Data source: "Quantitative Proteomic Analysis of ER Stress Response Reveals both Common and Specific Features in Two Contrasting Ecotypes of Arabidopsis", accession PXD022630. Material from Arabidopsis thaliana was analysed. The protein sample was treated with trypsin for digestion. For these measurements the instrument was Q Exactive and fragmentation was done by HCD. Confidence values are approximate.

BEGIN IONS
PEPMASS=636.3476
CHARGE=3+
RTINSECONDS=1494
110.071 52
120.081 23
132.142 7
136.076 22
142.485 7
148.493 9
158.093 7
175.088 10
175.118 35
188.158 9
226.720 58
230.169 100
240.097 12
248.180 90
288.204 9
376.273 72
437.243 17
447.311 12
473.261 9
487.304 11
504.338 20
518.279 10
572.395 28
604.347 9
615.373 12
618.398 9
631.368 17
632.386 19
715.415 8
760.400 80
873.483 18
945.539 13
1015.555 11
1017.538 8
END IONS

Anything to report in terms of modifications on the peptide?
Yes. To be listed: a TMT 6/10/11-plex tag on the N-terminus and a TMT 6/10/11-plex tag on K13.

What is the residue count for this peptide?
13 amino acid residues.

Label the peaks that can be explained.
tag ion at 230.17; b5 at 760.40; y1 at 376.27; y2 at 504.34; y3 at 632.39; b6 at 873.48; b4 at 631.37; y3-NH3 at 615.37; b8 at 1015.56; y2-NH3 at 487.30; b3 at 518.28; y6-H2O++ at 473.26; y7-NH3 at 1017.54

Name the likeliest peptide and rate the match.
[TMT6plex]-NSSLELAAMEQQK[TMT6plex] - 0.99